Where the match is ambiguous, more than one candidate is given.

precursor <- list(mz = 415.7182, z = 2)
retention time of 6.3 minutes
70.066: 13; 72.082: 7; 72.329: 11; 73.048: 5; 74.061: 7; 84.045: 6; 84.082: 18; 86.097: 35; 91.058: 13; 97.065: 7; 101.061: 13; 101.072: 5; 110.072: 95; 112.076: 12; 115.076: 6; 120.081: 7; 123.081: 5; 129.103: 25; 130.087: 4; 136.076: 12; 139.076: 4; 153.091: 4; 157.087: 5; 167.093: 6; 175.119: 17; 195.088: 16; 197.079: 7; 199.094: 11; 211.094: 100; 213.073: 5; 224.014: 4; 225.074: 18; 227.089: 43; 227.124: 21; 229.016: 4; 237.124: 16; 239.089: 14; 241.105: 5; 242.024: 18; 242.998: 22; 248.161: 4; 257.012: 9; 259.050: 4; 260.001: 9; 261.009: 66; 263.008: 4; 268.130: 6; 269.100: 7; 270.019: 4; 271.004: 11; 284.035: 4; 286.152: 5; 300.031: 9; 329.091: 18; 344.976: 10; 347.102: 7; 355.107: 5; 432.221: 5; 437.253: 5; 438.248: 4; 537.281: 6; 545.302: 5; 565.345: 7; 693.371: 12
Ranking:
1. HGVSFQR 95%
Modified residues: none
Formula: C36H55N13O10
Precursor error: +2.8 ppm
Share of listed intensity explained: 21%
Cleavages seen: 4 of 6
Observed mass: 829.422 Da
Residues the ladder does not order: S4-Q6
Matched peaks: 72.082 [Imm-V], 84.045 [Imm-Q-NH3], 101.072 [Imm-Q], 110.072 [Imm-H], 120.081 [Imm-F], 167.093 [a2], 175.119 [y1], 195.088 [b2], 286.152 [y2-NH3], 537.281 [y4], 693.371 [y6]

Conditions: The sample was prepared from Nitrospira moscoviensis. The sample: strain: M-1; genome: NZ_CP011801.1; material: cells; medium: NOB mineral salts medium with nitrite; setting: membrane bioreactor, steady state; extract: membrane protein fraction (DDM solubilised). The digesting enzyme was trypsin. Instrument of acquisition: Q Exactive.